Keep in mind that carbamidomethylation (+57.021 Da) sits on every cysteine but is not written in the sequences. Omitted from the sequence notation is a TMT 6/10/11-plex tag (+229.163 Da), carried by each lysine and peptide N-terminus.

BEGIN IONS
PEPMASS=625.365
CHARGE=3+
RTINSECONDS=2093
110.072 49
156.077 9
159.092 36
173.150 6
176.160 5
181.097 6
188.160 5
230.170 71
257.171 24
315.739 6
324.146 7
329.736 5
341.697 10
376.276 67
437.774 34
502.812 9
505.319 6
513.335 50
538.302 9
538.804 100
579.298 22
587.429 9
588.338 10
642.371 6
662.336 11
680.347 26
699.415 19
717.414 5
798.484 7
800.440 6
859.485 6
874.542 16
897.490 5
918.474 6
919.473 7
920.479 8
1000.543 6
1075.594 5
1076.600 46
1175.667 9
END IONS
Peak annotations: y1 +K = 376.276; y2 +H = 513.335; y2++ = 257.171; y3 +W = 699.415; y4 +V = 798.484; y6 +SD = 1000.543; b1 +K = 587.429; b2++ +A = 329.736; b4 +TD = 874.542; b4++ = 437.774; b6 +SD = 1076.600; b6++ = 538.804; b7 +V = 1175.667; b7++ = 588.338; y3-NH3++ = 341.697; internal-WH = 324.146; immonium H = 110.072; immonium W = 159.092; tag ion = 230.170
First choice: KATDSDVWHK 99%
PTMs: only the fixed ones; Chemical formula: C76[13C]12H139N18[15N]3O23; Theoretical neutral mass: 1873.0666 Da; Bonds covered: 7 of 9; Taxon: Mus musculus; Measured neutral mass: 1873.073 Da; Residues the ladder does not order: T3-D4, S5-D6

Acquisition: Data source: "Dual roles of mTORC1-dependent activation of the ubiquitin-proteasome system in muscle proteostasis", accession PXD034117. Species sampled: Mus musculus. The sample: material: skeletal muscle. For digestion, trypsin was used. Acquisition was done on Q Exactive HF.